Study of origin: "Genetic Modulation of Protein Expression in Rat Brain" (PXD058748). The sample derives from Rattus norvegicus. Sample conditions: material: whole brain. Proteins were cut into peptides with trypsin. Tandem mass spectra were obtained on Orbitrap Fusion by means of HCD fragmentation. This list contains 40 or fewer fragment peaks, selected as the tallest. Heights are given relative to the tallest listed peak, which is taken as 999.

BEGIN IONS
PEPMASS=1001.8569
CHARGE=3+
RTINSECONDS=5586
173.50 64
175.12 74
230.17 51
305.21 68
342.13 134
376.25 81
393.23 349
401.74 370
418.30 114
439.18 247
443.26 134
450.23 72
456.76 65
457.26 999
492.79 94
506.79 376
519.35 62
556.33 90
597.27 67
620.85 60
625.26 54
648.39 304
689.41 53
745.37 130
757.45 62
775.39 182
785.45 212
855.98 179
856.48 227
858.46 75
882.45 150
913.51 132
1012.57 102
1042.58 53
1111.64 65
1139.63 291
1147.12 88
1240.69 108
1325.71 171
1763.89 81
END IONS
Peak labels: y1 = 175.12, intact tag = 305.21, internal PED = 342.13, b4++ = 393.23, b1 = 418.30, internal PPED = 439.18, b5++ = 457.26, b6++ = 506.79, b2 = 519.35, b7++ = 556.33, b8++ = 620.85, internal PPEDW = 625.26, b3 = 648.39, y5 = 745.37, a4 = 757.45, b4 = 785.45, y6 = 858.46, y14++ = 882.45, b5 = 913.51, b6 = 1012.57, y8 = 1042.58, b7 = 1111.64, y9 = 1139.63, b8 = 1240.69, y10 = 1325.71, y14 = 1763.89
Likeliest peptide: [TMTpro]-LTEHQVVEPPEDWPALIWQQQR
Reliability: confident, 99%
PTMs: a TMTpro tag on the N-terminus; Chemical formula: C131[13C]7H208N34[15N]2O39; Calculated mass: 3002.5575 Da; Mass error: -2.9 ppm; Explained intensity: 73%; Backbone bonds with an ion: 14 of 21; From protein: Enhancer of mRNA-decapping protein 4 (Edc4, Q3ZAV8); Species: Rattus norvegicus; Measured neutral mass: 3002.549 Da; Residues whose order the peaks leave open: P9-D12, A15-L16, W18-Q21